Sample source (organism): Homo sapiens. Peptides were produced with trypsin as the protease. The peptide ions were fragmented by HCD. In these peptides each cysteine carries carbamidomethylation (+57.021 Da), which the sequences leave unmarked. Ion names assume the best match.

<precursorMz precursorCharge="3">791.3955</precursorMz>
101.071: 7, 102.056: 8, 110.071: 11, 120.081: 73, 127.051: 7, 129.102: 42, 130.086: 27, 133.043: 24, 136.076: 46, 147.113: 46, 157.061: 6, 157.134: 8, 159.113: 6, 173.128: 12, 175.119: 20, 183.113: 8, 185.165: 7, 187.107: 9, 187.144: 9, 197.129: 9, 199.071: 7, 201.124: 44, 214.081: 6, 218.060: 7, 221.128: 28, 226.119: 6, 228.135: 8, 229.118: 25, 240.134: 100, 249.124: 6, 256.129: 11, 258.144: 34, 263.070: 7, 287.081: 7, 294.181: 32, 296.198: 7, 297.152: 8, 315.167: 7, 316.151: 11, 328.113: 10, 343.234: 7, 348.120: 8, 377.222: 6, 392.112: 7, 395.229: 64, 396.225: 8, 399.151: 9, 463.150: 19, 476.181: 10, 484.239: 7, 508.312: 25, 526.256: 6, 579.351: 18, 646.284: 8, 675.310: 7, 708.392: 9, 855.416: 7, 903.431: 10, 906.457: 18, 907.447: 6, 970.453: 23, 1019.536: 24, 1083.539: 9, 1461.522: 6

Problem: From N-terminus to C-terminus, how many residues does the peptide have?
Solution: It contains 22 residues.

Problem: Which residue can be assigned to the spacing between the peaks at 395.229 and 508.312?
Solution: Between the peaks lies a gap of 113.083, matching leucine or isoleucine (L/I), for which the residue mass is 113.084.

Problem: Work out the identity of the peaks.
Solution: 147.11 is y1 +K, 294.18 is y2 +F, 395.23 is y3 +T, 508.31 is y4 +I, 579.35 is y5 +A, 708.39 is y6 +E, 970.45 is y8 +DM[+15.9949], 1083.54 is y9 +L, 258.14 is b3 +GSL, 675.31 is b7, 903.43 is b9 +ID, 129.10 is y1-H2O, 130.09 is y1-NH3, 377.22 is y3-H2O, 906.46 is y8-CH4SO, 1019.54 is y9-CH4SO, 127.05 is b2-H2O, 240.13 is b3-H2O, 159.11 is SV-CO internal, 173.13 is SL-CO internal, 183.11 is SL-H2O internal, 187.11 is SV internal, 201.12 is SL internal, 218.06 is GC internal, 221.13 is TF-CO internal, 229.12 is ID internal, 249.12 is TF internal, 263.07 is DM[+15.9949] internal, 316.15 is SID internal, 348.12 is M[+15.9949]EA internal, 392.11 is DM[+15.9949]E internal, 463.15 is DM[+15.9949]EA internal, 476.18 is CSID internal, 102.06 is E immonium, 120.08 is F immonium, 133.04 is C(cam) immonium

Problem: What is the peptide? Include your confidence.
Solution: GSLLGCSIDISSVLDM[+15.9949]EAITFK, 0.99

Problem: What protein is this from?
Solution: Calpain-1 catalytic subunit (CAPN1, P07384), residues 245 to 266.

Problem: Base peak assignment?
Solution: Assignment for m/z 240.134: b3-H2O, i.e. the first 3 residues (GSL), charge 1+ after loss of water.

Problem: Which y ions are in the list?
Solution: y1, y2, y3, y4, y5, y6, y8 and y9.

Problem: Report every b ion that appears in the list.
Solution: b3, b7 and b9.